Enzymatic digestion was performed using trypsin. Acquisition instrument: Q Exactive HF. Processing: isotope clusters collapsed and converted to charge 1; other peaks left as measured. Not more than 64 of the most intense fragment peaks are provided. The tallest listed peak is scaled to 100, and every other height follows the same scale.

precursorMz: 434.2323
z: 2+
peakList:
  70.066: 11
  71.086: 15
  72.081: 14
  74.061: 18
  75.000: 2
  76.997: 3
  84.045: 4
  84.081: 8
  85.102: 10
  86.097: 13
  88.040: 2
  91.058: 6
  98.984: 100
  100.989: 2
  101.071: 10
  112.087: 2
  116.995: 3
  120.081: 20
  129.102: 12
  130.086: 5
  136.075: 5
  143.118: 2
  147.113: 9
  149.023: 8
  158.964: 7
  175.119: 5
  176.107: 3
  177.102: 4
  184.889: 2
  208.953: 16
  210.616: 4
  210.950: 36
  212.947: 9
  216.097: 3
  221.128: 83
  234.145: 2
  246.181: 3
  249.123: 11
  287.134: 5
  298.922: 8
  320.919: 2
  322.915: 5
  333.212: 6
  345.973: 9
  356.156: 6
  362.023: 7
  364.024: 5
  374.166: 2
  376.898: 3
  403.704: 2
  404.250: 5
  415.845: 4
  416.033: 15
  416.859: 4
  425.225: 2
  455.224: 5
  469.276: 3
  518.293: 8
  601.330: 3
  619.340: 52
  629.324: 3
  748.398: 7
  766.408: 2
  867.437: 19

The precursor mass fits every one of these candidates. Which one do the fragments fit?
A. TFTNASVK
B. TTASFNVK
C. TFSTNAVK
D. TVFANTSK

A

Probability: 0.99
Explained peaks: y(1) 147.113, y(2) 246.181, y(3) 333.212, y(4) 404.250, y(5) 518.293, y(6) 619.340, y(7) 766.408, b(2) 249.123, y(1)-H2O 129.102, y(1)-NH3 130.086, y(6)-H2O 601.330, y(7)-H2O 748.398, a(1) 74.061, a(2) 221.128, p-H2O++ 425.225, int. TNA 287.134, int. TNAS 374.166, imm(V) 72.081, imm(K-NH3) 84.081, imm(F) 120.081